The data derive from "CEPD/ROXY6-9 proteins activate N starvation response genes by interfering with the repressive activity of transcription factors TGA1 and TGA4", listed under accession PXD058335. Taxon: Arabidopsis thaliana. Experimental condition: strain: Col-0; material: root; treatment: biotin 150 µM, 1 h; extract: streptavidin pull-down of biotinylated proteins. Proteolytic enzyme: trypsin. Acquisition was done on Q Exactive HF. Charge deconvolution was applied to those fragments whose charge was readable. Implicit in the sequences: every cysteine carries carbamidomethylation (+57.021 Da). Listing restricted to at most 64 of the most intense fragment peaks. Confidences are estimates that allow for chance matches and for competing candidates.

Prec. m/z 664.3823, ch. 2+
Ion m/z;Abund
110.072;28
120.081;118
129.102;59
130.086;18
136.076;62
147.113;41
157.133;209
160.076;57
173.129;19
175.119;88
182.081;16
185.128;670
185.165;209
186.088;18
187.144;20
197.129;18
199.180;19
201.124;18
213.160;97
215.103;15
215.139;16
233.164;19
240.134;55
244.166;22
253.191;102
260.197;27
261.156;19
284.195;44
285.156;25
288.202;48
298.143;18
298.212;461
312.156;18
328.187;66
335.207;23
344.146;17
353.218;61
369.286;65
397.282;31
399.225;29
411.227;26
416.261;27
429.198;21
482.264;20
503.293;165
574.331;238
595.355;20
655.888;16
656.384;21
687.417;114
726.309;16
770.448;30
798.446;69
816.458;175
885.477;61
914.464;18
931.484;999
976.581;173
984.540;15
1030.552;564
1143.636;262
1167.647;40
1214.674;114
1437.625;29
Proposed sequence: IALVDT[Formyl]LASQIR [0.90]
Precursor mass error: -0.5 ppm
Bond coverage: 11 of 11
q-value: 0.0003
Measured neutral mass: 1326.750 Da
Order taken from the database: none
Fragment ions:
y1	175.119
y2	288.202
y3	416.261
y4	503.293
y5	574.331
y6	687.417
y7	816.458
y8	931.484
y9	1030.552
y10	1143.636
y11	1214.674
b2	185.128
b3	298.212
b4	397.282
y6-H2O^2	335.207
y7-H2O	798.446
y8-NH3	914.464
a2	157.133
a4	369.286
int LV-CO	185.165
int LV	213.160
int VD	215.103
int ALV	284.195
int LVD	328.187
int VDT[Formyl]	344.146
int ALVD	399.225
int DT[Formyl]LA	429.198